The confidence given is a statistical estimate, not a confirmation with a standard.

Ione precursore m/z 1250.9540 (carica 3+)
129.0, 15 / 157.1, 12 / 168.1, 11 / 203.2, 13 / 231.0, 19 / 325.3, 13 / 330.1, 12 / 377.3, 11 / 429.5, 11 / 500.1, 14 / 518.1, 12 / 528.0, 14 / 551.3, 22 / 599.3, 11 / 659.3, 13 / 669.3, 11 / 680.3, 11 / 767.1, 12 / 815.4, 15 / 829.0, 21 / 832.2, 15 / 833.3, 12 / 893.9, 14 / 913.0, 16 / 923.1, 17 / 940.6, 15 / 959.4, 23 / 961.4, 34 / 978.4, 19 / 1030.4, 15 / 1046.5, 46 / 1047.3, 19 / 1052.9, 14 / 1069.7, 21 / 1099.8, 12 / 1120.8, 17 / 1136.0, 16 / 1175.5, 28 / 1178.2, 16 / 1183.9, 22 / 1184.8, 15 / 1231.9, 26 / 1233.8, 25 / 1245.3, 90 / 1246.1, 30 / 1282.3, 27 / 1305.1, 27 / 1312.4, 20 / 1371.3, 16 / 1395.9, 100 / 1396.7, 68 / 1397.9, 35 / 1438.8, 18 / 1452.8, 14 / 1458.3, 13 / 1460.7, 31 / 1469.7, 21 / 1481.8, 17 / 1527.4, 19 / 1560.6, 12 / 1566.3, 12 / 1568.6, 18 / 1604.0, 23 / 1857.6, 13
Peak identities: y9 959.4, y21²⁺ 1120.8, y26²⁺ 1395.9, y27²⁺ 1460.7, b2 231.0, b3 330.1, b8 832.2, b9 961.4, y1-H2O 129.0, y6-NH3 659.3, y22-H2O²⁺ 1175.5, b6-H2O 599.3, b8-NH3 815.4, a2 203.2, a5 518.1, a10 1030.4, prec-H2O³⁺ 1245.3
Proposed sequence: TEVSEANTEPEPVKPEGLVVNGKEEEPSVEEALSK, probability 0.90
Formula: C160H260N40O63
Calculated mass: 3749.8371 Da
Mass error: +0.8 ppm
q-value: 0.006
Protein: Beta-adducin (Add2, Q9QYB8)
Position in protein: 629-663
Protein's organism: Mus musculus

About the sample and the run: Material from Mus musculus was analysed. Peptides were produced with trypsin as the protease. Spectra from Orbitrap Fusion, fragmentation method HCD. Low-resolution MS/MS; allow 0.5 m/z on fragment masses.